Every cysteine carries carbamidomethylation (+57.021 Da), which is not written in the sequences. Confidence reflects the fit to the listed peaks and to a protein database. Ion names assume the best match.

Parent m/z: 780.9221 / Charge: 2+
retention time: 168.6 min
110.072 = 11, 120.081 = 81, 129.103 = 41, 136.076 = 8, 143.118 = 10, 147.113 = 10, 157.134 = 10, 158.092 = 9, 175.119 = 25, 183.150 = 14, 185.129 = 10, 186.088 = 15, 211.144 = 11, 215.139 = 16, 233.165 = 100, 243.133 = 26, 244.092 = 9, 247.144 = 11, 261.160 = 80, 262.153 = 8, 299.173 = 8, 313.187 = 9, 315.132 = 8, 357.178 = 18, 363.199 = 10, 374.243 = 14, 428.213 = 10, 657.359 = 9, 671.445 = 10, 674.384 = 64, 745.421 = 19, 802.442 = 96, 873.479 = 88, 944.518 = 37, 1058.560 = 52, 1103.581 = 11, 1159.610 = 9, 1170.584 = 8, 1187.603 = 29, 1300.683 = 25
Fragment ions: 175.119 y1 +R, 262.153 y2 +S, 363.199 y3 +T, 674.384 y6 +PTL, 745.421 y7 +A, 802.442 y8 +G, 873.479 y9 +A, 944.518 y10 +A, 1058.560 y11 +N, 1187.603 y12 +E, 1300.683 y13 +L, 261.160 b2 +FI, 374.243 b3 +L, 158.092 y1-NH3, 657.359 y6-NH3, 1170.584 y12-NH3, 233.165 a2, 186.088 int NA, 215.139 int TL, 243.133 int LE, 244.092 int EN, 315.132 int ENA, 357.178 int LEN, 428.213 int LENA, 120.081 immonium F
Assignment: FILENAAGAPTLTSR
Match confidence: 99%
Monoisotopic mass: 1559.8308 Da
Mass error: -0.7 ppm
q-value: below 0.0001
Source protein: Ketol-acid reductoisomerase (NADP(+)) (ilvC, Q7WCP6)
Protein's organism: Bordetella bronchiseptica
Precursor neutral mass: 1559.830 Da
Order taken from the database: F1-I2, P10-L12

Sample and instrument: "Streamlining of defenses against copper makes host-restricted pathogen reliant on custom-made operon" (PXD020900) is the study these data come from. Origin (species): Bordetella bronchiseptica. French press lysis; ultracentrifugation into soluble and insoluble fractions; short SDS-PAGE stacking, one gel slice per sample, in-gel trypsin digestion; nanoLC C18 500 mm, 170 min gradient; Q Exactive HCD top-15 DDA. Cleavage enzyme: trypsin. The data come from Q Exactive.